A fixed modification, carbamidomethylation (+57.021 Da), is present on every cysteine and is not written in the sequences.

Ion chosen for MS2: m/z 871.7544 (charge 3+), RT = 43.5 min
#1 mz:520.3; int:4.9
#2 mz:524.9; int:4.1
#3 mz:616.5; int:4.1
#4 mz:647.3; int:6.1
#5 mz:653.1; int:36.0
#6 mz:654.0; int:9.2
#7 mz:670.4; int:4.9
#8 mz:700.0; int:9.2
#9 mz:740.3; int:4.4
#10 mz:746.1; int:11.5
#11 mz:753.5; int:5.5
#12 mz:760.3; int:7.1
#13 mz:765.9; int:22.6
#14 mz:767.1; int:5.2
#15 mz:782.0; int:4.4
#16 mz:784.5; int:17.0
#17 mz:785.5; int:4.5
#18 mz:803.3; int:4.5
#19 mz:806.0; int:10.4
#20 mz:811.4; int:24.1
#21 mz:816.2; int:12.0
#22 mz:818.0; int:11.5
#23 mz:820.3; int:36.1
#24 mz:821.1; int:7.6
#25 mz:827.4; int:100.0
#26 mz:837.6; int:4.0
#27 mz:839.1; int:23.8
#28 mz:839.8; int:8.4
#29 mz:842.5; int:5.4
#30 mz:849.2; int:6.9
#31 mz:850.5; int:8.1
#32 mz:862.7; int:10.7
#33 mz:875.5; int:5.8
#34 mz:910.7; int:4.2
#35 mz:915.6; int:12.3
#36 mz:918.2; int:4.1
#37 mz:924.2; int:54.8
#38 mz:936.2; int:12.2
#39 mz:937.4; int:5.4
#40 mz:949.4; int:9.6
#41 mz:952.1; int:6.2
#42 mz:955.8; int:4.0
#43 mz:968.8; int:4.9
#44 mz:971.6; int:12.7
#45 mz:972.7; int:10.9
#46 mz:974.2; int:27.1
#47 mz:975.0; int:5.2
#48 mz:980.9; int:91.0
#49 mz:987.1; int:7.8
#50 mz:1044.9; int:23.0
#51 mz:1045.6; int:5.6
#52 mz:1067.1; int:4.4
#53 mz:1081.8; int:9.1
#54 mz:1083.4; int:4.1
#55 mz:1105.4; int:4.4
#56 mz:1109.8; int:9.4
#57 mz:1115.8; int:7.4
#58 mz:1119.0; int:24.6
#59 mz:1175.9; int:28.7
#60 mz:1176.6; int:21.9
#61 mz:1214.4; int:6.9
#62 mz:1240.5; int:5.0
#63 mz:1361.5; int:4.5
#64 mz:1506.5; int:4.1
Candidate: M[Oxidation]KQVGSVEVPQEAFMAVLKM[Oxidation]DED
Posterior probability: 99%
Matched intensity: 69%
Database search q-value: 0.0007
Organism: Trichococcus patagoniensis
Measured neutral mass: 2612.241 Da
Assignments: 524.9: y4; 653.1: y5; 654.0: y5+i; 700.0: b13^2; 746.1: b7; 765.9: y6; 767.1: y6+i; 784.5: b21^3; 820.3: y14^2; 827.4: b22^3; 839.1: b15^2; 915.6: b17-NH3^2 or b17-H2O^2; 918.2: y8-H2O; 924.2: b17^2; 936.2: y8; 937.4: y8+i; 971.6: b18-H2O^2; 974.2: b9; 975.0: b9+i; 980.9: b18^2; 1044.9: b19^2; 1067.1: y9; 1105.4: y20^2; 1109.8: b20-NH3^2 or b20-H2O^2; 1119.0: b20^2; 1175.9: b21^2; 1214.4: y10; 1240.5: b22^2

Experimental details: Sampled organism(s): Trichococcus patagoniensis. Proteins were cut into peptides with trypsin. Precursors were fragmented using CID; instrument: LTQ Orbitrap. Low-resolution MS/MS; allow 0.5 m/z on fragment masses.